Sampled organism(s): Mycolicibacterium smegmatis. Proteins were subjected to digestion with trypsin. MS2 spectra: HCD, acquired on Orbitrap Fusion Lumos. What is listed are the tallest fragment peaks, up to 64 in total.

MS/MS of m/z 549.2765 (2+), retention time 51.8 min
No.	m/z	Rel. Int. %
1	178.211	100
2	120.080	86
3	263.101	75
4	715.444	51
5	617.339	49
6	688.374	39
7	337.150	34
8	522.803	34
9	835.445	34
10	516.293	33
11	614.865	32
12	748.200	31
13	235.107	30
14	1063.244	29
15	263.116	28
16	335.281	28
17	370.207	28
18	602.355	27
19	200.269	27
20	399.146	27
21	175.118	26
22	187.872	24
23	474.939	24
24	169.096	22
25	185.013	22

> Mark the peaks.
175.118: y1 | 516.293: y4 | 617.339: y5 | 688.374: y6 | 835.445: y7 | 263.101: b2 | 235.107: a2 | 120.080: imm F

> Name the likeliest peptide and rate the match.
#1 FDFATPMLR | 99%

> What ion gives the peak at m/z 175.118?
The signal at m/z 175.118 is annotated y1: the last residue (R), charge 1+.

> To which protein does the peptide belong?
Carboxylic ester hydrolase (MSMEG_3667, A0QYI2), residues 408 to 416 (other genes whose proteins hold it: 1).

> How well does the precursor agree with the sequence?
The theoretical m/z is 549.2761, which gives an error of +0.8 ppm.

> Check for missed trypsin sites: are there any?
No.